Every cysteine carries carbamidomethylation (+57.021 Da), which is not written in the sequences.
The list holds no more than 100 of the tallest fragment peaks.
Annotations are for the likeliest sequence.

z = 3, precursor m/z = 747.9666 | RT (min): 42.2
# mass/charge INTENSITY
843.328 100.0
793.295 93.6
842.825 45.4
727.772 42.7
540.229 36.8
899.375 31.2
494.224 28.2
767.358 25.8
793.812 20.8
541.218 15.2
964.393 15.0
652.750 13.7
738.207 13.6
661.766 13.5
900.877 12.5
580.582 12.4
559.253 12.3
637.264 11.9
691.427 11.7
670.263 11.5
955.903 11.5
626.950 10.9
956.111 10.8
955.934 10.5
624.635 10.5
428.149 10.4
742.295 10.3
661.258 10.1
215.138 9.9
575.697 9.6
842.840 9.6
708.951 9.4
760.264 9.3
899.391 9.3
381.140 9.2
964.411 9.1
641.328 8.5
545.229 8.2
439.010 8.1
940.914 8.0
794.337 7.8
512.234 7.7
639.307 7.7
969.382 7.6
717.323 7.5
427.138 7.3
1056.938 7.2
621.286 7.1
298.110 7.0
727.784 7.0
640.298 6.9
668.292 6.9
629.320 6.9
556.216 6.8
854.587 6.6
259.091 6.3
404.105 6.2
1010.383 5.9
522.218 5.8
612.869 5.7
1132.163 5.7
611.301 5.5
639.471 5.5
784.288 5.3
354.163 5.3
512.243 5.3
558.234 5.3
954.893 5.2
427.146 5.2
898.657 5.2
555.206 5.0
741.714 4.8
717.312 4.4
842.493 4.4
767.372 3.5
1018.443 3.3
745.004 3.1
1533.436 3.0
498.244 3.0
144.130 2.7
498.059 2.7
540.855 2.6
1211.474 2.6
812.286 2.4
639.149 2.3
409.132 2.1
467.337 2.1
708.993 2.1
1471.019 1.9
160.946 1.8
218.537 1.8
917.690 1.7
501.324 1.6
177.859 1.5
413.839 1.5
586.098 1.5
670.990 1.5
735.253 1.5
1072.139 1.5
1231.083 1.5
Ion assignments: 555.206 -> y(3) +Y[Phospho]HR; 668.292 -> y(4) +L; 767.358 -> y(5) +V; 1010.383 -> y(6) +Y[Phospho]; 541.218 -> y(7) 2+ +A; 670.263 -> y(9) 2+ +EE; 727.772 -> y(10) 2+ +D; 793.295 -> y(11) 2+ +M; 842.825 -> y(12) 2+ +V; 899.375 -> y(13) 2+ +L; 1056.938 -> y(16) 2+ +GEE; 558.234 -> b(5); 661.258 -> y(9)-H2O 2+; 784.288 -> y(11)-H2O 2+; 954.893 -> y(14)-H2O 2+; 427.146 -> b(4)-H2O; 540.229 -> b(5)-H2O; 639.307 -> b(6)-H2O; 742.295 -> p-NH3 3+; 661.766 -> y(9)-H2O 2+ iso1
Sequence: EGEELVMDEEAY[Phospho]VLY[Phospho]HR [very high]
Molecular formula: C91H138N22O38P2S; Theoretical neutral mass: 2240.8738 Da; Share of listed intensity explained: 38%; Bond coverage: 11 of 16; Precursor neutral mass: 2240.878 Da; Residues whose order the peaks leave open: G2-E4, Y15-R17

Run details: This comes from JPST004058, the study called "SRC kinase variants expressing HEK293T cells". Sample source (organism): Homo sapiens. The proteins underwent trypsin digestion.